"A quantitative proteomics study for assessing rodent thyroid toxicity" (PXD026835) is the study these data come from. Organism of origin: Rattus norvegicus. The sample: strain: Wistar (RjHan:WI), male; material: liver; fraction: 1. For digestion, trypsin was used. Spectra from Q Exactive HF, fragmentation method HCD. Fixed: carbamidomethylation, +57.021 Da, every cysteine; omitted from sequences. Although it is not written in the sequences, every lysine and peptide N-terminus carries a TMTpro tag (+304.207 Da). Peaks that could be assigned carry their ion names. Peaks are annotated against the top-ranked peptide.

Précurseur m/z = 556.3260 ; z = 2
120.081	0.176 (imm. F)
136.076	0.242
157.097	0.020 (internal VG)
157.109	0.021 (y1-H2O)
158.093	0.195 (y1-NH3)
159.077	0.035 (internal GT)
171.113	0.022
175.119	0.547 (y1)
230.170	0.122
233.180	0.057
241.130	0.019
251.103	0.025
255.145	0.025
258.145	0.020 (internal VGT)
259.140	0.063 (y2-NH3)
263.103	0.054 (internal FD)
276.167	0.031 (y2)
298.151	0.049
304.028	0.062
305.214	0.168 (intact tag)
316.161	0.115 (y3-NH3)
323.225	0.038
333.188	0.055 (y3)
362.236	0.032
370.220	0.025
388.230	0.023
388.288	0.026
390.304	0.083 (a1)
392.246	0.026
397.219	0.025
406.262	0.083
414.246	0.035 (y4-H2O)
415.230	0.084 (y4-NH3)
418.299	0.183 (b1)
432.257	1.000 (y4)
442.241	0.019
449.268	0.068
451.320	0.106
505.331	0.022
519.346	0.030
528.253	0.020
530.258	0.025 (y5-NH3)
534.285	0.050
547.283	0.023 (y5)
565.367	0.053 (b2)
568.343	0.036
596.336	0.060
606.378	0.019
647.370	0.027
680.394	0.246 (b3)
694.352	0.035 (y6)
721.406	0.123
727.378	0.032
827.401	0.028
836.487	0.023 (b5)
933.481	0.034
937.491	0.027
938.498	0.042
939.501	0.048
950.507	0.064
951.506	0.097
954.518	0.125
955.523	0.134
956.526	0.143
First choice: IFDVGTR (prob. 99%)
Mods: only the fixed ones
Calculated monoisotopic mass: 1110.6358 Da
Mass error: +1.5 ppm
Bond coverage: 6 of 6
Neutral mass: 1110.637 Da
Order not shown by the fragments: none